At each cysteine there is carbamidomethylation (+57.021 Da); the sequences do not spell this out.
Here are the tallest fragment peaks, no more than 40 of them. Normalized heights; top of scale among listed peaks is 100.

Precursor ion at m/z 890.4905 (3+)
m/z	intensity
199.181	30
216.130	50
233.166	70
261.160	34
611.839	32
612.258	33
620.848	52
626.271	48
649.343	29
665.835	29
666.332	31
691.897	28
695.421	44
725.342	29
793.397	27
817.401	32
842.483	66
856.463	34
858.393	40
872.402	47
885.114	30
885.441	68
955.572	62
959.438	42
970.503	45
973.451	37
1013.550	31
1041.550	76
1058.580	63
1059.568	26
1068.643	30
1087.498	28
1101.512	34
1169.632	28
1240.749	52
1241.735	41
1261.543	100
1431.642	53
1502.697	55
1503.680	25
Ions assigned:
- 233.166: a2
- 261.160: b2
- 695.421: y7
- 842.483: y8
- 955.572: y9
- 1068.643: y10
- 1240.749: y12
Match: FIGNPNNAFVAQGVTALLFGGLHLAK, 60%

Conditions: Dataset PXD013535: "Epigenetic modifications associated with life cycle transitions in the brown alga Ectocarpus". Species: Ectocarpus siliculosus. Sample details: strain: Ec32; material: histones from isolated nuclei; extract: acid-extracted histones, SDS-PAGE gel band, protease digest. Protease: trypsin. Spectra were acquired by HCD fragmentation; the instrument was Q Exactive HF-X.